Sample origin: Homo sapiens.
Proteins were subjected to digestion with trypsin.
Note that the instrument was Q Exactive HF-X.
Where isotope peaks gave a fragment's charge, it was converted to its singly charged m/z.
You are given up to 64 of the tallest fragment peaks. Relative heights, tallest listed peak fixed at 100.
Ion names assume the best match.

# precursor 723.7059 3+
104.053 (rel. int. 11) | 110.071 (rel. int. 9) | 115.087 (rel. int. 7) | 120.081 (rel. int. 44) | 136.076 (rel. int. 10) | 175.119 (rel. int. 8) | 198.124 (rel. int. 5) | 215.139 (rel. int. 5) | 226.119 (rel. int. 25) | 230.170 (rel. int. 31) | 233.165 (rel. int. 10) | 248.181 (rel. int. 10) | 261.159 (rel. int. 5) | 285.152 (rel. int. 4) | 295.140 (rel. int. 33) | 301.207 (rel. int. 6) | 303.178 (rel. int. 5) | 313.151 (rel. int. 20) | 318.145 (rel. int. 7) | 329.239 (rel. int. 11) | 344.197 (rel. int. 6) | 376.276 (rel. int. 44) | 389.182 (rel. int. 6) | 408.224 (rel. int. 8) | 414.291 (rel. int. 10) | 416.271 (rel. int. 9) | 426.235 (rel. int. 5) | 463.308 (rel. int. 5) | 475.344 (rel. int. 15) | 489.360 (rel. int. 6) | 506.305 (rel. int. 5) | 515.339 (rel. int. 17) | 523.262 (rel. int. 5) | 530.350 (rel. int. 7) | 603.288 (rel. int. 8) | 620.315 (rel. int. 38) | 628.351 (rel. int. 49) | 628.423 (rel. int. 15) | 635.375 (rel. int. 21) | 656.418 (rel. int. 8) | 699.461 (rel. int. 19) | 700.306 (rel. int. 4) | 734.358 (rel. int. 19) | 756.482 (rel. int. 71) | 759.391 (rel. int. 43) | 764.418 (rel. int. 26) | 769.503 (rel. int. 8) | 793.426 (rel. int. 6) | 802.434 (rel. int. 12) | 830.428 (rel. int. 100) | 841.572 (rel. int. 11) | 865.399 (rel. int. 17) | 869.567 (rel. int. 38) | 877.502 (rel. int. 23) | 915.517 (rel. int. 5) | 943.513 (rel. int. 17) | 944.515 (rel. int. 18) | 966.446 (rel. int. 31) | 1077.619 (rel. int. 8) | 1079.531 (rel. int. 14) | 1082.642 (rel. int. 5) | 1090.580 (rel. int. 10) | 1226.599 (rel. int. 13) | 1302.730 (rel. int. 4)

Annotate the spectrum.
104.05 M immonium
120.08 F immonium
136.08 Y immonium
175.12 y(1)
215.14 int. IT
230.17 whole tag
233.17 int. IF-CO
261.16 int. IF
303.18 y(3)
318.15 int. PGY
329.24 b(1)
389.18 int. PGYA
416.27 b(2)
523.26 y(5)
603.29 y(6)-NH3
620.32 y(6)
628.35 b(4)
734.36 y(7)
759.39 b(5)
802.43 a(6)
830.43 b(6)
865.40 y(8)
915.52 a(7)
943.51 b(7)
944.52 b(7) M+1
966.45 y(9)
1079.53 y(10)
1090.58 b(8)
1226.60 y(11)

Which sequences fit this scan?
(+229.16)-VSPDMAIFITMNPGYAGR
ID confidence: 99%

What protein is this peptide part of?
Cytoplasmic dynein 1 heavy chain 1 (DYNC1H1, Q14204), residues 2008 to 2025.

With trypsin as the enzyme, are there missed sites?
None were missed.